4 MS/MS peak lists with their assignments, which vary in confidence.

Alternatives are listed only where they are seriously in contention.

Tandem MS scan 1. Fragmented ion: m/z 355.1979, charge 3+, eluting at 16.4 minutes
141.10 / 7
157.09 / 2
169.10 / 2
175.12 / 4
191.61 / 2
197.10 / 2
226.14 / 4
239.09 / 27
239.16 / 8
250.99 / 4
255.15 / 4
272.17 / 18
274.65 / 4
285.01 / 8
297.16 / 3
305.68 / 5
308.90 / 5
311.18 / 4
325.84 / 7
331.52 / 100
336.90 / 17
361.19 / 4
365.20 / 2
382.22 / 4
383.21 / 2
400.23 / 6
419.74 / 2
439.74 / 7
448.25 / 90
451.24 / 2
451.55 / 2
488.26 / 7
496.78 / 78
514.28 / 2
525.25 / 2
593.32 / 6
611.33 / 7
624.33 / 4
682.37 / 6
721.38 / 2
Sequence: APGRAPNQPR, near certain, 99%
Marked peaks: a2 = 141.10, b2 = 169.10, y1 = 175.12, b4 2+ = 191.61, y2-NH3 = 255.15, y2 = 272.17, internal PGR = 311.18, y9 3+ = 331.52, b4-NH3 = 365.20, b4 = 382.22, y3-NH3 = 383.21, y3 = 400.23, y7 2+ = 419.74, y8-NH3 2+ = 439.74, y8 2+ = 448.25, y9-NH3 2+ = 488.26, y9 2+ = 496.78, y4 = 514.28, internal PGRAPN = 593.32, y5 = 611.33, y6 = 682.37

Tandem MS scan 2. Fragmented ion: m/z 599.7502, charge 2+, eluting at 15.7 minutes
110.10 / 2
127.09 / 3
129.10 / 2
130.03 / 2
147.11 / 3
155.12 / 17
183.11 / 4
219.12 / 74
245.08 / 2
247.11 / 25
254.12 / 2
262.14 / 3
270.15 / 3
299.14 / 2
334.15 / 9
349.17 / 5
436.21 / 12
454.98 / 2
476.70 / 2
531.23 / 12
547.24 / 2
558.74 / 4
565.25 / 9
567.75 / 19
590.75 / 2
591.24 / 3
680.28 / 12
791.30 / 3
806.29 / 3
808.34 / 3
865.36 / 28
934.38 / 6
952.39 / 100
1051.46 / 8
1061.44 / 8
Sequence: M[Oxidation]VSGQDESSDK, near certain, 99%
Marked peaks: y1-H2O = 129.10, y1 = 147.11, b2-CH4SO = 183.11, a2 = 219.12, internal DE = 245.08, b2 = 247.11, y2 = 262.14, b3-CH4SO = 270.15, b3 = 334.15, y3 = 349.17, y4 = 436.21, y9 2+ = 476.70, y5-H2O = 547.24, y5 = 565.25, precursor-CH4SO 2+ = 567.75, precursor-H2O 2+ = 590.75, precursor-NH3 2+ = 591.24, y6 = 680.28, y7-NH3 = 791.30, y7 = 808.34, y8 = 865.36, y9-H2O = 934.38, y9 = 952.39, y10 = 1051.46

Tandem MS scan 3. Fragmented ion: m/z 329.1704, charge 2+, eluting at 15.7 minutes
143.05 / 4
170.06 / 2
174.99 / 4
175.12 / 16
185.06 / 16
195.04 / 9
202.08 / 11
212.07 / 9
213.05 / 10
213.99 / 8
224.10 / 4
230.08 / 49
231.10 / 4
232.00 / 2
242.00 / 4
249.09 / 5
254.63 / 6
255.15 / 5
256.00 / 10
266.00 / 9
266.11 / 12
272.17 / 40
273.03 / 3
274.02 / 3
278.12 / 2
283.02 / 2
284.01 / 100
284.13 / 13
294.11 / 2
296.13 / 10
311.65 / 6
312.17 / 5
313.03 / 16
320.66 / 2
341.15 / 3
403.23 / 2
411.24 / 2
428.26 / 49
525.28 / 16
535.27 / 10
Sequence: DNVGPR, toss-up, 60%; or anything else, toss-up, 40%
Marked peaks: y1 = 175.12, a2 = 202.08, b2-H2O = 212.07, b2-NH3 = 213.05, b2 = 230.08, y2-NH3 = 255.15, y2 = 272.17, y3-NH3 = 312.17, precursor-NH3 2+ = 320.66, y4-NH3 = 411.24, y4 = 428.26, y5-NH3 = 525.28

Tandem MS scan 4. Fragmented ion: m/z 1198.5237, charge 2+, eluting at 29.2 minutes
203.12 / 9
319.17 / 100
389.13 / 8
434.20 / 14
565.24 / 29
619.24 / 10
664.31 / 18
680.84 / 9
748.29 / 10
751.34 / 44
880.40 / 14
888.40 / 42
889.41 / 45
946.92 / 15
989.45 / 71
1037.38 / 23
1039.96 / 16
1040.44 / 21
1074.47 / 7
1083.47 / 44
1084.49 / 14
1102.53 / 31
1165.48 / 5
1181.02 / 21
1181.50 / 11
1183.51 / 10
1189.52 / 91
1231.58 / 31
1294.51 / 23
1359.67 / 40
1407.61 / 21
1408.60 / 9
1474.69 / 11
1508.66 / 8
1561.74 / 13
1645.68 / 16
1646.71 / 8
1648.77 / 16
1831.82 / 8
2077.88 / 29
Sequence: MVSGQ[Deamidated]DESSDKEITHSVMDSGR, near certain, 99%
Marked peaks: a2 = 203.12, y3 = 319.17, internal SGQ[Deamidated]D = 389.13, y4 = 434.20, y5 = 565.24, b6 = 619.24, y6 = 664.31, b7 = 748.29, y7 = 751.34, y16-H2O 2+ = 880.40, y8 = 888.40, y16 2+ = 889.41, y17 2+ = 946.92, y9 = 989.45, b10 = 1037.38, y19 2+ = 1039.96, y20-H2O 2+ = 1074.47, y20 2+ = 1083.47, y10 = 1102.53, b11 = 1165.48, precursor-H2O 2+ = 1189.52, y11 = 1231.58, b12 = 1294.51, y12 = 1359.67, b13 = 1407.61, y13 = 1474.69, b14 = 1508.66, y14 = 1561.74, y15 = 1648.77, b17 = 1831.82, b19 = 2077.88

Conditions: The sample under study is from Homo sapiens. Digestion protease: trypsin. Fragmentation was carried out by HCD.